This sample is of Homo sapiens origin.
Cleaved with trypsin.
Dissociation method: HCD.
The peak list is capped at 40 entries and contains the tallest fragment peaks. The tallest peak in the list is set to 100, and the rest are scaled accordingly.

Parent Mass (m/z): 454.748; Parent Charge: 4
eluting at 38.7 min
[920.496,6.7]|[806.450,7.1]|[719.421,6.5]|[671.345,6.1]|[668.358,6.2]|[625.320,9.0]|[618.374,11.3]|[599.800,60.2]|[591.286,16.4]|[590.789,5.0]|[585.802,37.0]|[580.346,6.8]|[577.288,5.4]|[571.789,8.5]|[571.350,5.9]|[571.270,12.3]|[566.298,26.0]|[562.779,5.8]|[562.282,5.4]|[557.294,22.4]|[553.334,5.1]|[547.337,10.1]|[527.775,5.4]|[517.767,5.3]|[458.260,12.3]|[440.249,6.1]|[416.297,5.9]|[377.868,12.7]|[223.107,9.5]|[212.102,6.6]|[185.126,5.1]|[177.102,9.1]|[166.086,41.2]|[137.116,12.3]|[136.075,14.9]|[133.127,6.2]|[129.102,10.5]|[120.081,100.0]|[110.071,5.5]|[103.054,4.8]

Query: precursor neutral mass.
1814.963 Da, where the mass equals 4 times (m/z − 1.00728).

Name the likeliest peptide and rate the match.
KSLELNPNNSTAMLRK - 99%

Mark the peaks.
  129.102 y1-18
  212.102 internal NP
  377.868 y10^3
  416.297 y3
  440.249 b4-18
  458.260 b4
  517.767 y9^2
  547.337 y4
  553.334 b5-18
  557.294 b15^3
  566.298 y10^2
  571.350 b5
  591.286 b11-17^2
  599.800 b11^2
  618.374 y5
  668.358 b6-17
  671.345 y12-17^2
  719.421 y6
  806.450 y7
  920.496 y8